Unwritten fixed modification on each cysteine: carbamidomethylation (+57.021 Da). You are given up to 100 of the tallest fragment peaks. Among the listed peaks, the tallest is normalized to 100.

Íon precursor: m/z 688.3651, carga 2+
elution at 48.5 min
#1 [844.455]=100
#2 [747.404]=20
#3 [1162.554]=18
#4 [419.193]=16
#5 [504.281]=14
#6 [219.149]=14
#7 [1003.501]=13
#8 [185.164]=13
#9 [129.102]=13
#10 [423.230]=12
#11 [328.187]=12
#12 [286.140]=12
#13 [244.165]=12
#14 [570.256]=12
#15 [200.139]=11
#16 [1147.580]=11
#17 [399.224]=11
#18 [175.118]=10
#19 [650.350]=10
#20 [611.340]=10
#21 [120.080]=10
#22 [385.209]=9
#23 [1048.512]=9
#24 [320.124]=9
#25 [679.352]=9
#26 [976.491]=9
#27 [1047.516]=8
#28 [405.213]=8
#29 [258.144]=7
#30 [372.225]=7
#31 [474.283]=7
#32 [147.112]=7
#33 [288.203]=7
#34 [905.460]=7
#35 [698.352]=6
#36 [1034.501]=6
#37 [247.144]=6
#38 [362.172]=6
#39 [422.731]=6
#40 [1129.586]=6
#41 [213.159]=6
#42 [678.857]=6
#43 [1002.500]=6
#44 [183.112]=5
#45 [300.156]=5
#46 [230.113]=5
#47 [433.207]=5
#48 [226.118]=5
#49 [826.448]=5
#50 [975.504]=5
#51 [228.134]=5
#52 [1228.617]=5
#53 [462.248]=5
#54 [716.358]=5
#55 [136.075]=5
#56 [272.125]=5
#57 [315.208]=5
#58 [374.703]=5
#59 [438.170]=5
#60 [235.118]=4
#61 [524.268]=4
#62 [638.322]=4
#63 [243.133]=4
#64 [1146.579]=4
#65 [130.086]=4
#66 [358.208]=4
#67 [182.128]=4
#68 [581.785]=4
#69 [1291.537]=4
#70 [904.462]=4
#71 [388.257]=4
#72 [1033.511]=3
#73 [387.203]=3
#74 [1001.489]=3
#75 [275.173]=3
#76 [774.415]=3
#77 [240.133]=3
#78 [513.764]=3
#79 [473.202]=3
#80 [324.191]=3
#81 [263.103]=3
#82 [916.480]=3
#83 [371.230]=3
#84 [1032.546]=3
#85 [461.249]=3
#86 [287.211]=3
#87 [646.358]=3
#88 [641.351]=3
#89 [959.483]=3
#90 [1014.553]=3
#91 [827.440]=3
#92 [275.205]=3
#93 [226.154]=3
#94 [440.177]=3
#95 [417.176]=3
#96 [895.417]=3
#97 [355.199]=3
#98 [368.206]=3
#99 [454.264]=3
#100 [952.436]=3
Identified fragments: 147.11: y1+; 275.21: y2+; 650.35: y5+; 747.40: y6+; 844.46: y7+; 422.73: y7++; 1014.55: y9+; 1129.59: y10+; 247.14: b2+; 362.17: b3+; 419.19: b4+; 129.10: y1-H2O+; 130.09: y1-NH3+; 372.23: y3-H2O+; 826.45: y7-H2O+; 219.15: a2+; 679.35: p-H2O++; 286.14: internal-DGI; 320.12: internal-FDG; 433.21: internal-FDGI; 473.20: internal-PPYD; 570.26: internal-PPPYD; 698.35: internal-PPPYDK; 120.08: immonium F; 136.08: immonium Y
Assignment: VFDGIPPPYDKK - 99%
Chemical formula: C66H98N14O18
Bonds covered: 8 of 11
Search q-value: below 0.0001
Neutral mass: 1374.716 Da
Further peaks fit a co-eluting peptide: VLDAMPHHWIR, charge 2, m/z 687.86; its peaks: 175.12: y1+; 213.16: b2+; 288.20: y2+; 328.19: b3+; 399.22: b4+; 474.28: y3+; 611.34: y4+; 976.49: y7+; 1162.55: y9+

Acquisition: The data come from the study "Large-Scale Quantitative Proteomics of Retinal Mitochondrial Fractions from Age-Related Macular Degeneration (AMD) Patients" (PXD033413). In terms of species, the sample is from Homo sapiens. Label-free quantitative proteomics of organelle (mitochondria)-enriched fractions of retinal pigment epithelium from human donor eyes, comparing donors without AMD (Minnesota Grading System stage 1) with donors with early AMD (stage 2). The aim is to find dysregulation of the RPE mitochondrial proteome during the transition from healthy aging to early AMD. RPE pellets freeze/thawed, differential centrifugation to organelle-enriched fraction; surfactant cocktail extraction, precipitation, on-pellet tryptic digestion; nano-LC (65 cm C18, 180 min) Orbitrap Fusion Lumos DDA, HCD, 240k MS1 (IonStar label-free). Sample details: material: retinal pigment epithelium, organelle-enriched fraction; clinical group: early AMD (Minnesota Grading System stage 2). Digestion enzyme: trypsin. What were the spectra measured on? Orbitrap Fusion Lumos.